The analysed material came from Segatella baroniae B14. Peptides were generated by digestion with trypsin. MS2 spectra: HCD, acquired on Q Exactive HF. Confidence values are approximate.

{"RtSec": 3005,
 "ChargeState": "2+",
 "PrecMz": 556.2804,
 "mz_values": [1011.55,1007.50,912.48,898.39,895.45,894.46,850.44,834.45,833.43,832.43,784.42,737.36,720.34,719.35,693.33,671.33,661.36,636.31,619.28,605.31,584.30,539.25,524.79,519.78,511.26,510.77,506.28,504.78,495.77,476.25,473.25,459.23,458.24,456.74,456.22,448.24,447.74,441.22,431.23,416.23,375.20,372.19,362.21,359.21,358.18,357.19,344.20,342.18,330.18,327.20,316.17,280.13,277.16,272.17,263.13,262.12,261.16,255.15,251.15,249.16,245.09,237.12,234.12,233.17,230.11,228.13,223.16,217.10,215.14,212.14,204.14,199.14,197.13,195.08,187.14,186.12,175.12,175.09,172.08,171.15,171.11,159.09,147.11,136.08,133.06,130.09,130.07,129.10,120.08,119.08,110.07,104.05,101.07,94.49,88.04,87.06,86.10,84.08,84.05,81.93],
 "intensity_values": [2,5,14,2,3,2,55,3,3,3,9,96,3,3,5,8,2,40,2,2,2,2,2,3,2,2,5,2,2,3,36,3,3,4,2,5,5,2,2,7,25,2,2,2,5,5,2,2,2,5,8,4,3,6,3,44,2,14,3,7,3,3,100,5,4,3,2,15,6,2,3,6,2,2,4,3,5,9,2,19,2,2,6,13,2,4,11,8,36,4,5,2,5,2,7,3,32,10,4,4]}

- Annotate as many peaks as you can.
  175.12 y1 +R, 272.17 y2 +P, 359.21 y3 +S, 416.23 y4 +G, 473.25 y5 +G, 636.31 y6 +Y, 737.36 y7 +T, 850.44 y8 +I, 262.12 b2 +NF, 375.20 b3 +I, 476.25 b4 +T, 255.15 y2-NH3, 342.18 y3-NH3, 456.22 y5-NH3, 619.28 y6-NH3, 719.35 y7-H2O, 720.34 y7-NH3, 832.43 y8-H2O, 245.09 b2-NH3, 357.19 b3-H2O, 358.18 b3-NH3, 458.24 b4-H2O, 459.23 b4-NH3, 87.06 a1, 234.12 a2, 187.14 internal IT-CO, 197.13 internal IT-H2O, 215.14 internal IT, 233.17 internal FI-CO, 261.16 internal FI, 344.20 internal FIT-H2O, 362.21 internal FIT, 86.10 L/I immonium, 120.08 F immonium, 136.08 Y immonium, 833.43 y8-H2O isotope

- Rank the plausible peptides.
  1. NFITYGGSPR | firm, 99%

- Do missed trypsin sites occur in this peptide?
  No missed cleavages.

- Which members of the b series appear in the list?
  b2, b3 and b4.